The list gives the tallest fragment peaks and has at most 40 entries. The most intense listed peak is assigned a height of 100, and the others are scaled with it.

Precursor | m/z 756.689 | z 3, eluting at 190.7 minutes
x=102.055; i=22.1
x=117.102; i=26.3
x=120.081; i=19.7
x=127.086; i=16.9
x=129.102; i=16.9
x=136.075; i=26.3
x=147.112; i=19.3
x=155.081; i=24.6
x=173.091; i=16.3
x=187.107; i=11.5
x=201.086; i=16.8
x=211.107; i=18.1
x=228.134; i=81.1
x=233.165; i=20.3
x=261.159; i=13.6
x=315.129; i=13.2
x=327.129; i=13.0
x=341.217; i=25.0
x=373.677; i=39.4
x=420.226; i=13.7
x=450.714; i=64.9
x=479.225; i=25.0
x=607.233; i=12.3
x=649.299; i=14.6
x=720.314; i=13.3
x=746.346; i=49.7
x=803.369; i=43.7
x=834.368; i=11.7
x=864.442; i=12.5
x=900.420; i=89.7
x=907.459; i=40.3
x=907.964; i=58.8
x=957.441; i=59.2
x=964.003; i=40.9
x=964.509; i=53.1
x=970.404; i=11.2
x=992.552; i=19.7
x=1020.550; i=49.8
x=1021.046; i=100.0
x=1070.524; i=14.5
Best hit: AENYELYSVELGPGPGGDMAAK
Est. probability: 99%
PTMs: none | Formula: C99H150N24O35S | Intensity explained: 52% | Taxon: Homo sapiens | Measured neutral mass: 2267.045 Da
Peak annotations: {"102.06": "immonium E", "127.09": "GP-CO internal", "129.10": "y1-H2O", "136.08": "immonium Y", "147.11": "y1", "155.08": "GP internal", "173.09": "a2", "187.11": "SV internal", "201.09": "b2", "315.13": "b3", "327.13": "PGGD internal", "373.68": "y8^2", "420.23": "y4", "450.71": "y10^2", "479.23": "y11^2", "607.23": "b5", "649.30": "y7", "720.31": "b6", "746.35": "y8", "803.37": "y9", "900.42": "y10", "957.44": "y11", "970.40": "b8", "1070.52": "y12"}

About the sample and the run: Origin (species): Homo sapiens. Recorded for this sample: fraction: 02. Protease for the digest: trypsin. MS2 fragmentation method: HCD.